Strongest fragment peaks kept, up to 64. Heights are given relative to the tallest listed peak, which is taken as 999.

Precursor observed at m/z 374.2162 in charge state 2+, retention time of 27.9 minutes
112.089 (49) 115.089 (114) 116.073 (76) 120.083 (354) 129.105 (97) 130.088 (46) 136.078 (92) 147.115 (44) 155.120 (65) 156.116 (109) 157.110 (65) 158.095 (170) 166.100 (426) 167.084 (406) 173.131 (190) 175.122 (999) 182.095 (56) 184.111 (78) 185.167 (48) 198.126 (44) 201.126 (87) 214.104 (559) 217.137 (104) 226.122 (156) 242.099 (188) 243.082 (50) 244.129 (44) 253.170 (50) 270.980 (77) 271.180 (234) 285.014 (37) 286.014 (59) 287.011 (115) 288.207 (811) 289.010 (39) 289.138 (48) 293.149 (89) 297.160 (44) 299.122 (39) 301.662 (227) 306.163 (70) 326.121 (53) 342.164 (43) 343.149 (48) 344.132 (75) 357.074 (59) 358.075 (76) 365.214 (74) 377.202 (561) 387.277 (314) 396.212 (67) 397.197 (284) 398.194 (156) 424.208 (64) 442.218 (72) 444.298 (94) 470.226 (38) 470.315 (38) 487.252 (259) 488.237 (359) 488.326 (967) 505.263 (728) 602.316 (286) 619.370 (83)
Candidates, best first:
* QMTVIR (80%)
* QMTVLR (20%)
I/L variants: identical fragment masses.
Annotated peaks for the first candidate: [(175.122, "y1+"), (288.207, "y2+"), (387.277, "y3+"), (488.326, "y4+"), (619.370, "y5+"), (157.110, "y1-H2O+"), (158.095, "y1-NH3+"), (271.180, "y2-NH3+"), (470.315, "y4-H2O+"), (242.099, "b2-H2O+"), (243.082, "b2-NH3+"), (343.149, "b3-H2O+"), (344.132, "b3-NH3+"), (442.218, "b4-H2O+"), (365.214, "precursor-H2O++"), (112.089, "immonium R-NH3")]

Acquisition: The material is from Homo sapiens. Proteolysis: trypsin. The method of fragmentation was HCD.